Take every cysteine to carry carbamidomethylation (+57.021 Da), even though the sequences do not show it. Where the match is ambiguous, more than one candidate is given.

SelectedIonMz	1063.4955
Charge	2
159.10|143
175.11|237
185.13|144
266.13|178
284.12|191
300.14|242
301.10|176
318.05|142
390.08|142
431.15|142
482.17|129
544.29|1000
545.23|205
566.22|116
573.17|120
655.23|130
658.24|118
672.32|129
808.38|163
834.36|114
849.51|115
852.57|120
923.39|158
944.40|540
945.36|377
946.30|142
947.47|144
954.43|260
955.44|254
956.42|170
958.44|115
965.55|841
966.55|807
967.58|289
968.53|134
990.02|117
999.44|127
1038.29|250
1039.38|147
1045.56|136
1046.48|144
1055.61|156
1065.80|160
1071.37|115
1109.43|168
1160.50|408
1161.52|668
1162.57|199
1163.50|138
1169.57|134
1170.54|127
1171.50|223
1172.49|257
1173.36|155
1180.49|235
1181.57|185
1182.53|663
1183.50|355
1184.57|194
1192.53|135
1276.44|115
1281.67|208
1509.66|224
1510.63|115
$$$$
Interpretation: LGEMWNNTAADDK[Label:13C(6)15N(2)]QPYEK[Label:13C(6)15N(2)] (99%)
Calculated mass: 2124.9757 Da
Share of listed intensity explained: 28%
Backbone bonds with an ion: 11 of 17
From protein: High mobility group protein B1 (HMGB1, P09429)
Protein positions: 129-146
Organism: Homo sapiens
Order taken from the database: L1-E3, A10-D11, P15-Y16, E17-K18
Annotation: 159.10 is Imm-W; 266.13 is y2-H2O; 284.12 is y2; 300.14 is b3; 431.15 is b4; 544.29 is y4; 545.23 is y4 M+1; 655.23 is y5-NH3; 672.32 is y5; 808.38 is y6; 923.39 is y7; 999.44 is b9-H2O; 1071.37 is b10-NH3; 1109.43 is y9; 1180.49 is y10; 1181.57 is y10 M+1; 1281.67 is y11; 1509.66 is y13; 1510.63 is y13 M+1

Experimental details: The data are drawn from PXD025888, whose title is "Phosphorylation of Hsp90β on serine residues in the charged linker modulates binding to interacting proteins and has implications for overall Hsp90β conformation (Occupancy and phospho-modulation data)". Sample organism: Homo sapiens. The peptides were measured on Orbitrap Fusion. Fragment tolerance: 0.5 m/z.